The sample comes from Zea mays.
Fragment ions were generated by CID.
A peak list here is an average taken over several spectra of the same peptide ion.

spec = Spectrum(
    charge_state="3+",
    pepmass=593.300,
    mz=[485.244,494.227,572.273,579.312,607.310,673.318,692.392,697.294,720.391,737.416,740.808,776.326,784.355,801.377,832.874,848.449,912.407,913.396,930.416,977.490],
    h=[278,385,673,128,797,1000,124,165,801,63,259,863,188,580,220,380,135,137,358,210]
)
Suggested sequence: GADHILLQEQTSFYR (prob. 99%)
Modified residues: none
Calculated mass: 1776.8795 Da
Residues the ladder does not order: G1-I5, F13-R15
Peak assignments:
485.244  y3+
494.227  b5+
572.273  y4+
579.312  a6+
607.310  b6+
673.318  y5+
692.392  a7+
720.391  b7+
784.355  y6-NH3+
801.377  y6+
848.449  b8+
912.407  y7-H2O+
913.396  y7-NH3+
930.416  y7+
977.490  b9+